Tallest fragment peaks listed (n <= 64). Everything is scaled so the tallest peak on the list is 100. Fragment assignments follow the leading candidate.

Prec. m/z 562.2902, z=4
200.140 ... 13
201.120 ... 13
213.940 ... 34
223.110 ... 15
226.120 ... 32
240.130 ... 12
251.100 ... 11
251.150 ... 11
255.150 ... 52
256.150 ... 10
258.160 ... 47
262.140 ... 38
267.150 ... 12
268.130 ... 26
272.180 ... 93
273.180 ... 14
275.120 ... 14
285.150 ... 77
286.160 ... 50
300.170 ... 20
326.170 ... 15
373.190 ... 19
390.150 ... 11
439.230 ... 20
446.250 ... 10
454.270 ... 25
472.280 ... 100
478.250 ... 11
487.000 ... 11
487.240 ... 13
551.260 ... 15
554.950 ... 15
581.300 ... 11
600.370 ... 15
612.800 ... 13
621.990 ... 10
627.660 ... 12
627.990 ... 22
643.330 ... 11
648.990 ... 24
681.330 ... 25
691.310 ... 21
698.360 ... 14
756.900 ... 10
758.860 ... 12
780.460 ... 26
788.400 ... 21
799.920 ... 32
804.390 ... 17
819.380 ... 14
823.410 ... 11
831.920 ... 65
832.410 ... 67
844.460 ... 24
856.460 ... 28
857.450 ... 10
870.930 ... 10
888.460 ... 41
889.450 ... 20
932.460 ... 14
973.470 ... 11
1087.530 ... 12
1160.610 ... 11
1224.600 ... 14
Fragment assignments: 262.14: y2, 472.28: y4, 600.37: y5, 844.46: y7, 1087.53: y9, 1224.60: y10, 612.80: y10++, 681.33: y11++, 788.40: y13++, 831.92: y14++, 554.95: y14+++, 888.46: y15++, 454.27: y4-H2O, 780.46: y7-CH4SO, 478.25: y8-NH3++, 1160.61: y10-CH4SO, 799.92: y14-CH4SO++, 823.41: y14-NH3++, 856.46: y15-CH4SO++, 267.15: b3-H2O, 268.13: b3-NH3, 326.17: internal PLD, 373.19: internal PM(ox)K, 390.15: internal HHD, 439.23: internal STIH
Proposed peptide: NAVWLSTIHHDQPM(ox)KPLDK (99%)
Calculated mass: 2245.1314 Da; Precursor error: +0.1 ppm; Intensity explained: 42%; Backbone bonds with an ion: 10 of 18; Observed mass: 2245.132 Da

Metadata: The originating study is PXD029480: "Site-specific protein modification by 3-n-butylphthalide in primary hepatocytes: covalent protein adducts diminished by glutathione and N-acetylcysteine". Sampled organism(s): Rattus norvegicus. The proteins had been digested by trypsin. Measurements were performed with Q Exactive HF-X as the instrument.